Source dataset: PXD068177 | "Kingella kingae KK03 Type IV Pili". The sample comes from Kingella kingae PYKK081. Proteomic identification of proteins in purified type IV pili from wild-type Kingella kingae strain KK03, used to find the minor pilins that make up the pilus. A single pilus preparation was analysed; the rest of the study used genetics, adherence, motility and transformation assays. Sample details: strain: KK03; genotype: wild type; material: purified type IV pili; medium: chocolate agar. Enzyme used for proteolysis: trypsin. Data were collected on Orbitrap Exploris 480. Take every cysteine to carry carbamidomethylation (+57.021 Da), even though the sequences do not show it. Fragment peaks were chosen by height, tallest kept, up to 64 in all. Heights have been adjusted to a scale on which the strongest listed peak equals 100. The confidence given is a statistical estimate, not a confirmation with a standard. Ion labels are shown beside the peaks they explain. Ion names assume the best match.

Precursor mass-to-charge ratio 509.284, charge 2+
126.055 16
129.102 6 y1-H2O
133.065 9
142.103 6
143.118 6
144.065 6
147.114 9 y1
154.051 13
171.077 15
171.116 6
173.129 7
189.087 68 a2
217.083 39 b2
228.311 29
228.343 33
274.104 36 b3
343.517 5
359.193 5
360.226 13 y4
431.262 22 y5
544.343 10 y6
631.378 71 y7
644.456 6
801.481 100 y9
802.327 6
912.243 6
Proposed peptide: SEGLSLAGGVK
Confidence: firm, 99%
Lower-ranked matches: -
Elemental formula: C43H76N12O16
Share of listed intensity explained: 68%
Protein: PilA1 (pilA1, D4P8A2)
Observed mass: 1016.553 Da
Cleavage: one end was not made by the enzyme